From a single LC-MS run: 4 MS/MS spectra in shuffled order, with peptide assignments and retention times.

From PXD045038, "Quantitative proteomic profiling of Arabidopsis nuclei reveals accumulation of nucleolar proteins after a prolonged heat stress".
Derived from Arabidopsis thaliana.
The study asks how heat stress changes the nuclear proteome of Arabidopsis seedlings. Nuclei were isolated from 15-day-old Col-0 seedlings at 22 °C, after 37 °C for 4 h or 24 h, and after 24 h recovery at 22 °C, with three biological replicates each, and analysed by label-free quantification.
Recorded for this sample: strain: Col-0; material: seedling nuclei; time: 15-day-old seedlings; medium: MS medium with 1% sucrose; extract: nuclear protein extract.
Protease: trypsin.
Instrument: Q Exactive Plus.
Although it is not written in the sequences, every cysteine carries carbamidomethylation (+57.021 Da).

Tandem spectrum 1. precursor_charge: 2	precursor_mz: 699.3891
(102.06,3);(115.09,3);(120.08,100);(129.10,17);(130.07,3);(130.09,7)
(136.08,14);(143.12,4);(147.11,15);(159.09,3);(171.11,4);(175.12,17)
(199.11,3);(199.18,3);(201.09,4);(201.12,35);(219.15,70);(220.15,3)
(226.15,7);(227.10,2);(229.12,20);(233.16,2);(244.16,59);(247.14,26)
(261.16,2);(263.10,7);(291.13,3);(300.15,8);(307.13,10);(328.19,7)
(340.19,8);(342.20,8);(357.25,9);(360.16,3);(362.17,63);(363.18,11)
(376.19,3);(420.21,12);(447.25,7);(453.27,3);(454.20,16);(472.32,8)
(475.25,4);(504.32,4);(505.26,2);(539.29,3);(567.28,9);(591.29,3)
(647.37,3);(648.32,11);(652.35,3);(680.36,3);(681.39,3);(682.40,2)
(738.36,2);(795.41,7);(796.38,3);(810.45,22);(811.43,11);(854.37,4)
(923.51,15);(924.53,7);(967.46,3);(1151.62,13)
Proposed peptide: VFDIIYE(me)FIPK
Probability: 90%
Runners-up: none
Peaks accounted for:
120.08,immonium F
129.10,y1-H2O
130.09,y1-NH3
136.08,immonium Y
147.11,y1
201.12,internal DI-CO
219.15,a2
226.15,y2-H2O
229.12,internal DI
233.16,internal FI-CO
244.16,y2
247.14,b2
261.16,internal FI
263.10,internal FD
291.13,internal E(me)F
307.13,internal YE(me)
342.20,internal DII
357.25,y3
362.17,b3
376.19,internal FDI
420.21,internal IYE(me)
454.20,internal YE(me)F
475.25,b4
504.32,y4
567.28,internal IYE(me)F
647.37,y5
810.45,y6
923.51,y7
1151.62,y9
RT (min): 75.0

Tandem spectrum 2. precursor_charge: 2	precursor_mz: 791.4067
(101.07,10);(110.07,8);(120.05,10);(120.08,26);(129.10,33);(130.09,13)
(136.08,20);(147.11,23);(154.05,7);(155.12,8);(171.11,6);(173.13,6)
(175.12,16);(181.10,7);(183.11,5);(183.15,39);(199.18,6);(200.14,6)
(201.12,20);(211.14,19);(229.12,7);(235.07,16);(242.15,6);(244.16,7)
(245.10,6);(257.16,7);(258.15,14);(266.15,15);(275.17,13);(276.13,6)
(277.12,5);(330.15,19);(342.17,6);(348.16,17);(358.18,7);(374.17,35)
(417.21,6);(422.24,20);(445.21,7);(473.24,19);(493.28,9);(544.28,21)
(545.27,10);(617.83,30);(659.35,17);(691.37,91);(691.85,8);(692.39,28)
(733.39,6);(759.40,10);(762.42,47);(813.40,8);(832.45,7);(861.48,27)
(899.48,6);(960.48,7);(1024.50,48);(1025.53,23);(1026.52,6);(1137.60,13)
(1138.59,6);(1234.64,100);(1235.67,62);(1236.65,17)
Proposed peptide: ISM(ox)PIM(diox)VAPTAFQK
Probability: 90%
Runners-up: none
Peaks accounted for:
101.07,immonium Q
120.08,immonium F
129.10,y1-H2O
130.09,y1-NH3
147.11,y1
171.11,internal VA
173.13,a2
183.11,b2-H2O
183.15,internal PI-CO
201.12,b2
211.14,internal PI
235.07,internal SM(ox)
245.10,internal M(ox)P
257.16,y2-H2O
258.15,y2-NH3
275.17,y2
276.13,internal FQ
277.12,internal IM(diox)
330.15,b3-H2O
348.16,b3
358.18,internal M(ox)PI
374.17,internal PIM(diox)
417.21,a4
422.24,y3
445.21,b4
473.24,internal PIM(diox)V
493.28,y4
544.28,internal PIM(diox)VA
617.83,y11^2
691.37,y6
759.40,prec-CH4SO^2
762.42,y7
861.48,y8
1024.50,y9
1025.53,b10-CH4SO
1137.60,y10
1234.64,y11
RT (min): 35.2

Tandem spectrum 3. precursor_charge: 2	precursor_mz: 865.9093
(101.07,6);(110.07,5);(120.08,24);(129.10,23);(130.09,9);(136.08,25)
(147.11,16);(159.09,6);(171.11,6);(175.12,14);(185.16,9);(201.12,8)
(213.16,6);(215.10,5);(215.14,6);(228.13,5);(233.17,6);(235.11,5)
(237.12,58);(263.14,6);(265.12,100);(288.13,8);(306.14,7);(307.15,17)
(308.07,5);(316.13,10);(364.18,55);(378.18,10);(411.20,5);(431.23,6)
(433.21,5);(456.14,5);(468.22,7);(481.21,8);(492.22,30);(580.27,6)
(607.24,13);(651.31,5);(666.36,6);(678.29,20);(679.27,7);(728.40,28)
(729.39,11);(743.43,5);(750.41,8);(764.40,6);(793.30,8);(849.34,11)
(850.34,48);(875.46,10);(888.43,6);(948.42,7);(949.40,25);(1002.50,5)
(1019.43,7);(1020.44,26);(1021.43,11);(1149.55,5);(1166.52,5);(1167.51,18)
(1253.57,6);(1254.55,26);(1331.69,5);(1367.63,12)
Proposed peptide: TYVLSFAVGDAN(deam)NACK
Probability: 95%
Runners-up: none
Peaks accounted for:
120.08,immonium F
129.10,y1-H2O
130.09,y1-NH3
136.08,immonium Y
147.11,y1
171.11,internal AV
185.16,internal VL-CO
201.12,internal LS
213.16,internal VL
228.13,internal AVG
235.11,internal SF
237.12,a2
263.14,internal YV
265.12,b2
288.13,internal SFA-H2O
306.14,internal SFA
307.15,y2
364.18,b3
378.18,y3
492.22,y4
607.24,y5
678.29,y6
764.40,b7-H2O
793.30,y7
850.34,y8
949.40,y9
1020.44,y10
1167.51,y11
1254.55,y12
1367.63,y13
RT (min): 42.1

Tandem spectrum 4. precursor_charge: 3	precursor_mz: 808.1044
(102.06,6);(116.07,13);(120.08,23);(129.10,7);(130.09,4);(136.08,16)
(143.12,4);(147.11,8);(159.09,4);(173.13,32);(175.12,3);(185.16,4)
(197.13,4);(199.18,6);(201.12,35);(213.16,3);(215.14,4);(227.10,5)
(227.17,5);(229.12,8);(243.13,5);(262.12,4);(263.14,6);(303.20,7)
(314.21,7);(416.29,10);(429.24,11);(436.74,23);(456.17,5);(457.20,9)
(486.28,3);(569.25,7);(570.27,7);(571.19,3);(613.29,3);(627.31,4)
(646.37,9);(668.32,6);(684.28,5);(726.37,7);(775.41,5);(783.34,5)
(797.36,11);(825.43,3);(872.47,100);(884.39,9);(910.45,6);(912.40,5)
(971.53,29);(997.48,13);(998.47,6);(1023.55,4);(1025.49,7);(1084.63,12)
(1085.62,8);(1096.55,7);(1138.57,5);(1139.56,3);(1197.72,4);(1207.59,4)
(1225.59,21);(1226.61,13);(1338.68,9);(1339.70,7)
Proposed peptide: SLIDPDGGELVELIVPETEIGVK
Probability: 99%
Runners-up: none
Peaks accounted for:
102.06,immonium E
129.10,y1-H2O
130.09,y1-NH3
147.11,y1
173.13,a2
185.16,internal LV-CO
197.13,internal VP
199.18,internal LI-CO
201.12,b2
213.16,internal LV
215.14,internal EL-CO
227.10,internal PE
227.17,internal LI
229.12,internal ID
243.13,internal EL
303.20,y3
314.21,b3
416.29,y4
429.24,b4
436.74,y8^2
456.17,internal PDGGE
486.28,y9^2
569.25,internal PDGGEL
570.27,internal PETEI
646.37,y6
775.41,y7
872.47,y8
884.39,b9
971.53,y9
997.48,b10
1084.63,y10
1096.55,b11
1197.72,y11
1207.59,b12-H2O
1225.59,b12
1338.68,b13
RT (min): 69.4